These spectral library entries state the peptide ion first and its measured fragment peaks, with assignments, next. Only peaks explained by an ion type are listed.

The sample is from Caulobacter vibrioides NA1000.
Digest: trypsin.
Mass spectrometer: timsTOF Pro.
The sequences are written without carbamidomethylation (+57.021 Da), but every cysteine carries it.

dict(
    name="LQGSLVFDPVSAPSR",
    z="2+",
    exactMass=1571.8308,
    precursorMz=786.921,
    masses=np.array([242.1456, 299.1699, 342.1726, 357.2115, 359.2037, 368.1920, 369.1779, 386.2055, 413.2084, 430.2359, 471.2917, 481.2772, 499.2850, 517.2694, 570.3557, 580.3369, 598.3551, 713.3915, 717.4272, 727.4205, 745.4206, 828.4199, 860.4503, 975.4873, 1056.5637, 1074.5576, 1187.6393, 1214.6487, 1331.6855, 1459.7626, 1572.8336]),
    heights=np.array([3, 11, 5, 13, 23, 9, 7, 8, 3, 9, 20, 18, 28, 16, 12, 16, 37, 98, 5, 4, 9, 38, 19, 74, 4, 46, 9, 4, 13, 18, 100]),
    ann=["b2", "b3", "y3-NH3", "int. GSLV", "y3", "b4-H2O", "b4-NH3", "b4", "y4-NH3", "y4", "a5", "b5-H2O", "b5", "y5", "a6", "b6-H2O", "b6", "y7", "a7", "b7-H2O", "b7", "y8", "b8", "y9", "b10", "y10", "y11", "b12", "y13", "y14", "parent"]
)
Confidence: 0.99

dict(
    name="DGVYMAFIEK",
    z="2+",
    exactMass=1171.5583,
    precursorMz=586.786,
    masses=np.array([350.1511, 389.2393, 519.2836, 536.3082, 607.3453, 738.3844, 901.4479]),
    heights=np.array([13, 12, 17, 72, 93, 65, 100]),
    ann=["int. MAF", "y3", "y4-NH3", "y4", "y5", "y6", "y7"]
)
Confidence: 0.99

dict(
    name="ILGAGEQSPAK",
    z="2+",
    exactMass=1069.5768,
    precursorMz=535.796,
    masses=np.array([227.1751, 242.1505, 315.1323, 422.7084, 513.2714, 530.2916, 699.3369, 716.3583, 787.3958, 844.4159, 957.4996]),
    heights=np.array([3, 3, 3, 3, 3, 3, 4, 26, 4, 100, 25]),
    ann=["b2", "int. LGA", "int. GEQ", "y9++", "y5-NH3", "y5", "y7-NH3", "y7", "y8", "y9", "y10"]
)
Confidence: 0.99

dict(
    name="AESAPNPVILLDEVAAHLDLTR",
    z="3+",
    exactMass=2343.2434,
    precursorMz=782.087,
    masses=np.array([270.1061, 288.1229, 341.1458, 389.2508, 504.2692, 553.8016, 617.3683, 676.8644, 733.4149, 754.4164, 776.4147, 789.9388, 879.4754, 896.4911, 945.0385, 1775.0112, 1986.1050]),
    heights=np.array([12, 4, 6, 3, 5, 4, 3, 3, 4, 5, 7, 3, 3, 4, 3, 24, 100]),
    ann=["b3-H2O", "b3", "b4-H2O", "y3", "y4", "y10-H2O++", "y5", "y12++", "y13++", "y6", "parent-NH3+++", "y14++", "y8-NH3", "y8", "y17++", "y16", "y18"]
)
Confidence: 0.99